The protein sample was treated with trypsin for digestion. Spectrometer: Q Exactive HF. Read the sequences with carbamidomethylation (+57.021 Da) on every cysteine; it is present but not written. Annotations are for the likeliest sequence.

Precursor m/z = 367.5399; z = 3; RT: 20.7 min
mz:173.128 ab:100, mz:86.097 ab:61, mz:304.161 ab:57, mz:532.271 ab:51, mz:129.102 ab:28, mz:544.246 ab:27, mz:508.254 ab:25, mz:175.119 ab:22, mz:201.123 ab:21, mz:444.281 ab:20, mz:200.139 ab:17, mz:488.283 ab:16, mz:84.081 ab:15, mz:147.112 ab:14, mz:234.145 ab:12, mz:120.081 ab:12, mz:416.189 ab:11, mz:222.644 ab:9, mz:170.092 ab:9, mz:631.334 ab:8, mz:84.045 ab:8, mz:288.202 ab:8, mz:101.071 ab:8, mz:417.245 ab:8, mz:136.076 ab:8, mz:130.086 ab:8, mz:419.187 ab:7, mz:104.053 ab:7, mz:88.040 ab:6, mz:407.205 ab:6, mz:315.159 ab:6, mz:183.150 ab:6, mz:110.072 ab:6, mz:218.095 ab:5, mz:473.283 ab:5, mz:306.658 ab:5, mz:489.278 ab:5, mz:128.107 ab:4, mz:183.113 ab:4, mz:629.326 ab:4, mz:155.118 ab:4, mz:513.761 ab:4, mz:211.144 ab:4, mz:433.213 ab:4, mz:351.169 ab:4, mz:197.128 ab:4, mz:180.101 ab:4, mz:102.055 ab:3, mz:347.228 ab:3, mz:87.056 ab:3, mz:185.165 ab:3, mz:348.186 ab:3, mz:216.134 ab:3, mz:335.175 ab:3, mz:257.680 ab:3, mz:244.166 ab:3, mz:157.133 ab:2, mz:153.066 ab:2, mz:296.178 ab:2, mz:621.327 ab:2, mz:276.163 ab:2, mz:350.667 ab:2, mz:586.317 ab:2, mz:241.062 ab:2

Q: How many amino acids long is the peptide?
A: Its length is 10 residues.

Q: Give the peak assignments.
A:
ion	m/z
y1+ +K	147.11
y2+ +S	234.15
y3+ +L	347.23
y4+ +P	444.28
y4++	222.64
b4+	416.19
b5+ +Q	544.25
y1-H2O+	129.10
y1-NH3+	130.09
y2-H2O+	216.13
imm(Q-NH3)	84.05
imm(K-NH3)	84.08
imm(L/I)	86.10
imm(D)	88.04
imm(Q)	101.07

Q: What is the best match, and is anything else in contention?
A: SRGDQIPLSK [high, 99%]